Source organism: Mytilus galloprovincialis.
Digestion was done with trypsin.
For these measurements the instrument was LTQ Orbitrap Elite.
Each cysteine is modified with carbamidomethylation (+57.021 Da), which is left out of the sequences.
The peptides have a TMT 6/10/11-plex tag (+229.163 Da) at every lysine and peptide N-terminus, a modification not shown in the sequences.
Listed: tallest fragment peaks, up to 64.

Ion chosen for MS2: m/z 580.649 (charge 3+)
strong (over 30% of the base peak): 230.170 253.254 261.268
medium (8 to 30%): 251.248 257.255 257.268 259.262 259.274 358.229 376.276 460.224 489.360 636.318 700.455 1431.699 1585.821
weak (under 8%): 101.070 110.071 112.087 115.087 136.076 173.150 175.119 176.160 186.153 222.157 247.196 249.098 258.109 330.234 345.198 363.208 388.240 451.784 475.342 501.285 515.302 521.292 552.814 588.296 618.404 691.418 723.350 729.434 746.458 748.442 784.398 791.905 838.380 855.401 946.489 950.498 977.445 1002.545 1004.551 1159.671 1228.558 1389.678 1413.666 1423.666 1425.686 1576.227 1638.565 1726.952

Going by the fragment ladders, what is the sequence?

The precursor is at m/z 580.649, its charge is 3+, and its neutral mass is 1738.925 Da.

From the C-terminus, the y series, with water plus one proton (19.018) as its origin:
y1 376.276: +357.258 = K(+229.16)
y2 489.360: +113.084 = L/I
y3 618.404: +129.044 = E
y4 746.458: +128.054 = Q
Gap between the last y ion and the whole peptide (MH+): 993.47 = a gap, left open

Start at 1.007 (a proton) and follow the b series from the N-terminus:
b1 358.229: +357.222 = Q with the terminal +229.16
b2 521.292: +163.063 = Y
b3 636.318: +115.026 = D
b4 723.350: +87.032 = S
b5 838.380: +115.030 = D

The complement of y 746.458 lies 156.10 from b 838.380: R

The spectrum matches QYDSDRQELK, whose calculated mass is 1738.926 Da. Caveat: nothing in these steps tells L from I.

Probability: 99%
Labelled peaks: 101.07 -> imm Q, 112.09 -> imm R-NH3, 136.08 -> imm Y, 230.17 -> cleaved tag, 330.23 -> a(1)+, 358.23 -> b(1)+, 376.28 -> y(1)+, 451.78 -> y(5)++, 489.36 -> y(2)+, 521.29 -> b(2)+, 552.81 -> y(7)++, 618.40 -> y(3)+, 636.32 -> b(3)+, 723.35 -> b(4)+, 729.43 -> y(4)-NH3+, 746.46 -> y(4)+, 838.38 -> b(5)+, 977.45 -> b(6)-NH3+